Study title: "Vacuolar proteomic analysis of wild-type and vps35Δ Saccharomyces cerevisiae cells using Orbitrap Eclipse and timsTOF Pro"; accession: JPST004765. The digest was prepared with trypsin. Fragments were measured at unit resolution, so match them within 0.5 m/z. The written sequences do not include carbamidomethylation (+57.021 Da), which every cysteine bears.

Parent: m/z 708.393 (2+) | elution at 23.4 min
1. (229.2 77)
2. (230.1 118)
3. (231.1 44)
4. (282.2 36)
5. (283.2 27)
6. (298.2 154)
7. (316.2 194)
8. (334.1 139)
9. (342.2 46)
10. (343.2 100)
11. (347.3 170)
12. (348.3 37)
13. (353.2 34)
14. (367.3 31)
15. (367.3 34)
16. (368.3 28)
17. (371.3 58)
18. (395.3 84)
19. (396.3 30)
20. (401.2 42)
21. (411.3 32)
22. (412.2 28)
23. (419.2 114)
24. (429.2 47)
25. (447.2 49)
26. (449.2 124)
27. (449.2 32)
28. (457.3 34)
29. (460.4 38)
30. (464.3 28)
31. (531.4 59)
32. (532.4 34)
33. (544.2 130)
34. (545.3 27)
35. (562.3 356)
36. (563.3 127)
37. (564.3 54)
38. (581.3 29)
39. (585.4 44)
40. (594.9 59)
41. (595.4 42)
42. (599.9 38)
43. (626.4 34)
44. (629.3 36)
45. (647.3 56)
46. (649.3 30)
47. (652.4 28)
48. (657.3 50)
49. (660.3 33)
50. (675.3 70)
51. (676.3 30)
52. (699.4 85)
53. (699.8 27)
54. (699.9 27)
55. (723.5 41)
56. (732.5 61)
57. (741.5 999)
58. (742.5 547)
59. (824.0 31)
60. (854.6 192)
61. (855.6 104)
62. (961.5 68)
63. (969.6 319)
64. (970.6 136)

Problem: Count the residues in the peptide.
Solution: A total of 13 residues.

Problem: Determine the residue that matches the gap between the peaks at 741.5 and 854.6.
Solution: The step is 113.1; leucine or isoleucine (L/I) has residue mass 113.1 and matches it.

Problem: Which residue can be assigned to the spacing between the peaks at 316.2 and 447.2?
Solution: Gap: 131.0 | Match: methionine (M) | Residue mass: 131.0

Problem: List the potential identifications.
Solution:
1. LDSMDIPLAISLK (prob. 99%)

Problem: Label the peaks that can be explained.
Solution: b_2+ 229.2 | b_3-H2O+ 298.2 | b_3+ 316.2 | y_3+ 347.3 | y_7++ 371.3 | a_4+ 419.2 | b_4-H2O+ 429.2 | b_4+ 447.2 | y_4+ 460.4 | y_5+ 531.4 | b_5-H2O+ 544.2 | b_5+ 562.3 | b_5+ isotope 563.3 | y_6-H2O+ 626.4 | a_6+ 647.3 | b_6-H2O+ 657.3 | b_6+ 675.3 | b_6+ isotope 676.3 | parent-H2O++ 699.4 | y_7-H2O+ 723.5 | y_7+ 741.5 | y_7+ isotope 742.5 | y_8+ 854.6 | y_8+ isotope 855.6 | y_9+ 969.6 | y_9+ isotope 970.6

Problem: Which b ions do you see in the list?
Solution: b2, b3, b4, b5 and b6.

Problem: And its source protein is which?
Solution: Protein transport protein TIP20 (TIP20, P33891), residues 574 to 586.

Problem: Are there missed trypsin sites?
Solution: No site was missed.

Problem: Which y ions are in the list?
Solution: y3, y4, y5, y7, y8 and y9.